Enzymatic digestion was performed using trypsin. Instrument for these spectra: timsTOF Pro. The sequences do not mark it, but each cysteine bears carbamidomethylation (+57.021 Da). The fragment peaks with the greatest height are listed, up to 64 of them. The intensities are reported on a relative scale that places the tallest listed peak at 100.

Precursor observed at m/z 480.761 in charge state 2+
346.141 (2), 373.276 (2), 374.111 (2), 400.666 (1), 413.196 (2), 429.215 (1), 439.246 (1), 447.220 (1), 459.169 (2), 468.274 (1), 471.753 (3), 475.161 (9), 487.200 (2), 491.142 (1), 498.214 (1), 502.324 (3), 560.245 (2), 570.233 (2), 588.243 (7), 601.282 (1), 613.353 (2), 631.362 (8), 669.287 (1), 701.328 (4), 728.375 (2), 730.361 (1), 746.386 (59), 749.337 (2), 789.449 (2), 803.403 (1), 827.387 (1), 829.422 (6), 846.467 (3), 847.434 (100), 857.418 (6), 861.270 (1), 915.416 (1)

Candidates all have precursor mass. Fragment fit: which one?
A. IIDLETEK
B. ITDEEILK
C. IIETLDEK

It's B: ITDEEILK. Count of matched b and y ions: 1 for A, 7 for B and 1 for C.

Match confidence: confident
Fragment matches:
- 373.276: y(3)
- 471.753: parent-H2O++
- 475.161: int. TDEE
- 487.200: int. DEEI
- 502.324: y(4)
- 570.233: b(5)-H2O
- 588.243: b(5)
- 613.353: y(5)-H2O
- 631.362: y(5)
- 701.328: b(6)
- 728.375: y(6)-H2O
- 746.386: y(6)
- 829.422: y(7)-H2O
- 847.434: y(7)